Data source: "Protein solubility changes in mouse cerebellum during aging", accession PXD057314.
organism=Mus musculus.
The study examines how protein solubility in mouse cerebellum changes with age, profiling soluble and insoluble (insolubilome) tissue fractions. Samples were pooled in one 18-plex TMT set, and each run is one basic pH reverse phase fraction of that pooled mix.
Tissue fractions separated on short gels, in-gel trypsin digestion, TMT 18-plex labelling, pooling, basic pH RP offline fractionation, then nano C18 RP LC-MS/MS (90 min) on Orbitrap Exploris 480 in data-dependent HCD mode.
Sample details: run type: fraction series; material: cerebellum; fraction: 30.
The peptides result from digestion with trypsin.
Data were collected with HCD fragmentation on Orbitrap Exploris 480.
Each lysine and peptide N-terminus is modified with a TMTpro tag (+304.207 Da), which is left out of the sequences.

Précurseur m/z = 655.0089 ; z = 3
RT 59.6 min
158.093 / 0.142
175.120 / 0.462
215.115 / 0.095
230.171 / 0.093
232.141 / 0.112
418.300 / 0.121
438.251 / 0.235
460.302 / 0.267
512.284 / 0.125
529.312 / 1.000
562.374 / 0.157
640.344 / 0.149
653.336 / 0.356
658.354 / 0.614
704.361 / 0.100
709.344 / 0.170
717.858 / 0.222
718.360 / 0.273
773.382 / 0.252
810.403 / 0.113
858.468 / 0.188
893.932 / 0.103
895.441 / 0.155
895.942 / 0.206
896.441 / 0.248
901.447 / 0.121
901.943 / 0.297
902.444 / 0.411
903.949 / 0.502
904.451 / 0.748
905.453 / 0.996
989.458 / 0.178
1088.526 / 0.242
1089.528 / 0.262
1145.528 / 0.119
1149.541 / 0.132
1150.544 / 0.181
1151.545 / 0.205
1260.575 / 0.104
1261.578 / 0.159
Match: LERGDVSEDEPSLGR (99%)
Chemical formula: C75[13C]7H136N22[15N]2O31; Error: +3.6 ppm; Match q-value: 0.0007; Species: Mus musculus; Measured neutral mass: 1962.005 Da; Order taken from the database: E2-R3, G4-D5, S7-E8, P11-L13
Fragment ions:
175.120: y1+
232.141: y2+
529.312: y5+
658.354: y6+
773.382: y7+
989.458: y9+
1088.526: y10+
1260.575: y12+
418.300: b1+
438.251: b5++
653.336: b9++
717.858: b10++
158.093: y1-NH3+
215.115: y2-NH3+
512.284: y5-NH3+
640.344: y6-H2O+
858.468: b5-NH3+
709.344: b10-NH3++
718.360: b10++ M+1
1089.528: y10+ M+1
1261.578: y12+ M+1